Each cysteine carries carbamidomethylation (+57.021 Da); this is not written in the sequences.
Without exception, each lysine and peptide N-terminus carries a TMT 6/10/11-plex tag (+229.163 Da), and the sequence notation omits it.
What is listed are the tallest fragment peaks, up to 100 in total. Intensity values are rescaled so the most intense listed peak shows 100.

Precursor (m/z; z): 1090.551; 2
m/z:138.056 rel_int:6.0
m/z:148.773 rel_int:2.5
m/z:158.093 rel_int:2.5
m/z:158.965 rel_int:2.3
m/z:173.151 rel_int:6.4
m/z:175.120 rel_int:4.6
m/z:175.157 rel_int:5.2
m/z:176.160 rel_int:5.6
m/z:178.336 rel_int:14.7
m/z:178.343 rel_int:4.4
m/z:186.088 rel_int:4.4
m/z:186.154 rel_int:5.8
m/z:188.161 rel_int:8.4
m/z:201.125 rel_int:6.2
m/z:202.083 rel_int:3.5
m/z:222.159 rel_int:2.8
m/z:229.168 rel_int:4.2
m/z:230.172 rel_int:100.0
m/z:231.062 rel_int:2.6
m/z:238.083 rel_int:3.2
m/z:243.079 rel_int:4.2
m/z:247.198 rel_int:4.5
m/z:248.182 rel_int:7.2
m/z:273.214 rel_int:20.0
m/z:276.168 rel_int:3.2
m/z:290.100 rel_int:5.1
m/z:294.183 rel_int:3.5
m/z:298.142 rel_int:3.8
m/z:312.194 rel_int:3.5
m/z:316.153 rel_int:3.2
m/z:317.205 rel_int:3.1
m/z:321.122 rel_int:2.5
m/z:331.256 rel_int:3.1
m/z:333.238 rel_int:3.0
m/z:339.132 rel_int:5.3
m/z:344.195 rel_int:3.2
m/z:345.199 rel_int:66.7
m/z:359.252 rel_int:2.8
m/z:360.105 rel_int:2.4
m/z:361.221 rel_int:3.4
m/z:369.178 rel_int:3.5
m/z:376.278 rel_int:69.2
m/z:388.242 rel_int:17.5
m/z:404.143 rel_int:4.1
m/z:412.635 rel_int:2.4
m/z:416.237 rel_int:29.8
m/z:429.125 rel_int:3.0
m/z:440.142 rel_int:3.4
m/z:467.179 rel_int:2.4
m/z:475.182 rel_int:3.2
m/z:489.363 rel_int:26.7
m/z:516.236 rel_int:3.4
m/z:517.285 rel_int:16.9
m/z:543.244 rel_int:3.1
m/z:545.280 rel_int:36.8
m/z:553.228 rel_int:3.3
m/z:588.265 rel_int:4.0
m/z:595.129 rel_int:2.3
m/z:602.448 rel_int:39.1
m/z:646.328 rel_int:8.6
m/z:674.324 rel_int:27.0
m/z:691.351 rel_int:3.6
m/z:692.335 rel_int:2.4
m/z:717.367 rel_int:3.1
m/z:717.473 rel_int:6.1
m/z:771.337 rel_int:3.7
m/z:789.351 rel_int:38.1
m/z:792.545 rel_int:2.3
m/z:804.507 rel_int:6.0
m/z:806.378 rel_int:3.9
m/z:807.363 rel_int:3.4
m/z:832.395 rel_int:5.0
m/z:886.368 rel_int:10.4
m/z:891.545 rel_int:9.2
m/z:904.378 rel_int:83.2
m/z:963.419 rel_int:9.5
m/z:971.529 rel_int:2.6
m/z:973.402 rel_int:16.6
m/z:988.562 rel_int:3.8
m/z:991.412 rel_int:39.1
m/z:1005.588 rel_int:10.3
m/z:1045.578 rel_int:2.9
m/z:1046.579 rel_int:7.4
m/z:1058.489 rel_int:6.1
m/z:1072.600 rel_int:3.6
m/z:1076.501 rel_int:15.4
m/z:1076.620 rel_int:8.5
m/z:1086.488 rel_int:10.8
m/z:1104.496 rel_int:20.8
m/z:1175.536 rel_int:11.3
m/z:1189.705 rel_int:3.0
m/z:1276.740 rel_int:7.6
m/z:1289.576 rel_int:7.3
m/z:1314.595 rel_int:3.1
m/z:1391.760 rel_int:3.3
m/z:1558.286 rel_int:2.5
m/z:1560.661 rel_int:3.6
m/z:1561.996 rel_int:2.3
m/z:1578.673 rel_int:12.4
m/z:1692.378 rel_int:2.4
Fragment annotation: int(AN-CO) (158.093); int(AN) (186.088); int(SL) (201.125); int(NS) (202.083); cleaved tag (230.172); int(DD) (231.062); int(SSD) (290.100); int(DSL-H2O) (298.142); int(DSL) (316.153); a1 (317.205); b1 (345.199); y1-NH3 (359.252); int(EDD) (360.105); y1 (376.278); a2 (388.242); int(NSSD) (404.143); b2 (416.237); y2 (489.363); a3 (517.285); b3 (545.280); y3 (602.448); a4 (646.328); b4 (674.324); y4 (717.473); b5-H2O (771.337); b5 (789.351); y5 (804.507); b6-H2O (886.368); y6 (891.545); b6 (904.378); a7 (963.419); b7-H2O (973.402); y7-NH3 (988.562); b7 (991.412); y7 (1005.588); a8 (1076.501); y8 (1076.620); b8-H2O (1086.488); b8 (1104.496); b9 (1175.536); y9 (1189.705); y10 (1276.740); b10 (1289.576); y11 (1391.760); b13-H2O (1560.661); b13 (1578.673)
Potential peptides:
* DAEEDDSLANSSDLLK 99%
Modifications: only the fixed ones
Matched intensity: 78%
Bond coverage: 15 of 15
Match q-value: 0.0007
From protein: Proenkephalin-A (PENK, P01210)
Position in protein: 143-158
Species: Homo sapiens
Residues whose order the peaks leave open: none

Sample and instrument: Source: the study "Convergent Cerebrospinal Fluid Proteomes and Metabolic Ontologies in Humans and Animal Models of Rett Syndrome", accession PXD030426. The study covers Homo sapiens and Rattus norvegicus. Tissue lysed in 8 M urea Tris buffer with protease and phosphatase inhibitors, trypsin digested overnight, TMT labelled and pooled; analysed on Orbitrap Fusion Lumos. Cleavage enzyme: trypsin. The mass spectrometer used was Orbitrap Fusion Lumos, with HCD as the fragmentation method.